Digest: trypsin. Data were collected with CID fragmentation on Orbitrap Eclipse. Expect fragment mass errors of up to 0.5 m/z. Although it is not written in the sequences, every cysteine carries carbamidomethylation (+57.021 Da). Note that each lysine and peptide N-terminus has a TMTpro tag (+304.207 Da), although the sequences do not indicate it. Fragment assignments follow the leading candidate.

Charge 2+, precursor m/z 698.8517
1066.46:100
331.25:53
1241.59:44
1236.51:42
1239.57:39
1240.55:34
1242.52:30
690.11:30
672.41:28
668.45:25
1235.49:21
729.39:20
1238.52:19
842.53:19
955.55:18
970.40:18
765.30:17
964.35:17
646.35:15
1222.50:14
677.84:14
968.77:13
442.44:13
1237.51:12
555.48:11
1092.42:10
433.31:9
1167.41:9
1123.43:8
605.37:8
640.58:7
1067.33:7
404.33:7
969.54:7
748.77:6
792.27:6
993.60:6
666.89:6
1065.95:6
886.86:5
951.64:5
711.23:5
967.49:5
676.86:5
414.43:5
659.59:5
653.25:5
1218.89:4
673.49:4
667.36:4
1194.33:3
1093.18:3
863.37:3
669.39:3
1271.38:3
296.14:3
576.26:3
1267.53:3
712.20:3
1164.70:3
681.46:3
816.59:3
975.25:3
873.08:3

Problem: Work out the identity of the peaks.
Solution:
y3 331.25
y6 792.27
y7 863.37
y8 964.35
b1 433.31
b3 605.37
b4 765.30
b6 1066.46
b7 1123.43
b8 1222.50
prec-H2O++ 690.11
b6 M+1 1067.33

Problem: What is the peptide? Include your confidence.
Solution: QTACWDGVR (confident, 99%)

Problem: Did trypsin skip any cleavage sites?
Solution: Missed sites: 0.

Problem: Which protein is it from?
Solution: Thymocyte nuclear protein 1 (Thyn1, Q91YJ3), residues 87 to 95.